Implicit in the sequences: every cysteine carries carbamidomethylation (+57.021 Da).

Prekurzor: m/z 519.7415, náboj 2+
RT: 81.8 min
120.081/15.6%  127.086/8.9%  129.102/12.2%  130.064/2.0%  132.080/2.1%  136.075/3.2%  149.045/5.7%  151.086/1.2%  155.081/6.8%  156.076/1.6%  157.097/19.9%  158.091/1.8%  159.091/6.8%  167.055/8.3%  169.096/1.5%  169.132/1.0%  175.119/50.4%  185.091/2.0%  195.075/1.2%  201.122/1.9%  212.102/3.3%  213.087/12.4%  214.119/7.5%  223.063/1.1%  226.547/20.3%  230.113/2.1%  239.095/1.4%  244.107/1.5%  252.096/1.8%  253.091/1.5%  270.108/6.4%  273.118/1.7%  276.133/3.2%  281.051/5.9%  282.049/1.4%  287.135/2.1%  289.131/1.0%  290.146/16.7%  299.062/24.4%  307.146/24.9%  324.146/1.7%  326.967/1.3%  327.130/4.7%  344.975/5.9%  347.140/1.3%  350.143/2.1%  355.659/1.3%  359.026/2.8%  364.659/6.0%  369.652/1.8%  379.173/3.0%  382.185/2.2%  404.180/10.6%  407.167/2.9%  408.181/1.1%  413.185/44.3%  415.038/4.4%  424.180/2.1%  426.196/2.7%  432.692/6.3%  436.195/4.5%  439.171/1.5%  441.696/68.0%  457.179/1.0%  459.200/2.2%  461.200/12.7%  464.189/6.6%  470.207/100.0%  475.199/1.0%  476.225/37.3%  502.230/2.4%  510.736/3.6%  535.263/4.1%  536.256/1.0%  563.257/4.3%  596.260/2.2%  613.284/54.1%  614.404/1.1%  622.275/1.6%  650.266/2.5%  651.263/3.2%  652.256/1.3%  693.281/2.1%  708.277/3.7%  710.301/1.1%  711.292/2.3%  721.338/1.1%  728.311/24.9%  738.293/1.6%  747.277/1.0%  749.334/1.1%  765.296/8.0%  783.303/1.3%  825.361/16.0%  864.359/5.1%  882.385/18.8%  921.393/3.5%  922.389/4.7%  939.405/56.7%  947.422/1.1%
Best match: VGGPDHWDR
Estimated confidence: high, 99%
Close rivals: none close
PTMs: none
Formula: C45H63N15O14
Monoisotopic mass: 1037.4679 Da
Error: +0.5 ppm
Matched intensity: 77%
Protein: Fervidolysin (fls, Q93LQ6)
Species: Fervidobacterium pennivorans
Neutral mass: 1037.468 Da
Peptide ends: one end was not made by the enzyme
Annotated peaks:
| m/z | ion |
|---|---|
| 127.086 | int. GP-CO |
| 129.102 | a2+ |
| 155.081 | int. GP |
| 157.097 | b2+ |
| 158.091 | y1-NH3+ |
| 159.091 | imm(W) |
| 175.119 | y1+ |
| 185.091 | int. PD-CO |
| 212.102 | int. GGP |
| 213.087 | int. PD |
| 214.119 | b3+ |
| 253.091 | int. DH |
| 270.108 | int. GPD |
| 273.118 | y2-NH3+ |
| 290.146 | y2+ |
| 307.146 | y4++ |
| 324.146 | int. HW |
| 327.130 | int. GGPD |
| 350.143 | int. PDH |
| 364.659 | y5++ |
| 404.180 | y6-H2O++ |
| 407.167 | int. GPDH |
| 413.185 | y6++ |
| 426.196 | b5+ |
| 439.171 | int. DHW |
| 441.696 | y7++ |
| 459.200 | y3-NH3+ |
| 461.200 | y8-H2O++ |
| 470.207 | y8++ |
| 476.225 | y3+ |
| 510.736 | prec-H2O++ |
| 535.263 | a6+ |
| 563.257 | b6+ |
| 596.260 | y4-NH3+ |
| 613.284 | y4+ |
| 710.301 | y5-H2O+ |
| 721.338 | a7+ |
| 728.311 | y5+ |
| 749.334 | b7+ |
| 825.361 | y6+ |
| 864.359 | b8+ |
| 882.385 | y7+ |
| 921.393 | y8-H2O+ |
| 939.405 | y8+ |

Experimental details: The analysed material came from Fervidobacterium pennivorans DSM 9078. The sample: strain: DSM 9078; genome: CP003260. Digestion was done with trypsin. Instrument | Orbitrap Exploris 480.